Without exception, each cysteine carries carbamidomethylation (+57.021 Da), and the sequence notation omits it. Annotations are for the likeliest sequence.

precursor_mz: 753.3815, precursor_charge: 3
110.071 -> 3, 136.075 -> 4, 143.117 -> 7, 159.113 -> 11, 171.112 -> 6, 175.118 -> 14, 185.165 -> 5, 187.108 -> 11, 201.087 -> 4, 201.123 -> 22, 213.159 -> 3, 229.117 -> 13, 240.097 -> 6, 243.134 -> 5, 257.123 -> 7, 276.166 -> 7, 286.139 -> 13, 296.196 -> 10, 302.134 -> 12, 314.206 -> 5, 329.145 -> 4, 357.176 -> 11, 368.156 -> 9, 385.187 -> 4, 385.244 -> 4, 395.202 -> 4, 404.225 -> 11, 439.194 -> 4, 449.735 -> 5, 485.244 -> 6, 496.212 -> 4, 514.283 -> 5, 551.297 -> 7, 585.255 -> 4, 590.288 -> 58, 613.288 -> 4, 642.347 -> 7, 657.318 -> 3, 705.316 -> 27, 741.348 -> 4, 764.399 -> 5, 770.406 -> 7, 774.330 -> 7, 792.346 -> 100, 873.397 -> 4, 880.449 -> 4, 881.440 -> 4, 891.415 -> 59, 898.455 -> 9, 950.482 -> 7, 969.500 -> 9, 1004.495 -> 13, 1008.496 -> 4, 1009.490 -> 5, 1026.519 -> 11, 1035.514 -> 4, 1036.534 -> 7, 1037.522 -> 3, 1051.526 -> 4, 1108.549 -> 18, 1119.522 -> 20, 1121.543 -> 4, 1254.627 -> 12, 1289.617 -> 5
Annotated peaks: {"y7": 792.35, "y8": 891.42, "y5": 590.29, "y6": 705.32, "b2": 201.12, "y10": 1119.52, "y1": 175.12, "ID internal": 229.12, "GID internal": 286.14, "y9": 1004.50, "b12": 1254.63, "VSD internal": 302.13, "b10": 1026.52, "VS internal": 187.11, "AGID internal": 357.18, "y3": 404.23, "VS-CO internal": 159.11, "b3-H2O": 296.20, "b8": 898.46, "b9": 969.50, "b7": 770.41, "y2": 276.17, "y7-H2O": 774.33, "QQ internal": 257.12, "b6": 642.35, "GI-CO internal": 143.12, "GI internal": 171.11, "b10-NH3": 1009.49, "b5": 514.28, "IV-CO internal": 185.17, "b3": 314.21, "b4": 385.24, "b8-NH3": 881.44, "b8-H2O": 880.45, "y8-H2O": 873.40, "AEQ internal": 329.15, "AE internal": 201.09, "IV internal": 213.16}
Candidate sequences:
1) LSLAEQQQAGIDIVSDGEQTR | 99%
Mods: none; Theoretical neutral mass: 2257.1186 Da; Precursor error: +1.8 ppm; Backbone bonds with an ion: 18 of 20; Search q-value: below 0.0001; Neutral mass: 2257.123 Da; Residues the ladder does not order: L1-S2, G17-E18

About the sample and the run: The peptides come from proteins digested with trypsin. Tandem mass spectra were obtained on Q Exactive by means of HCD fragmentation.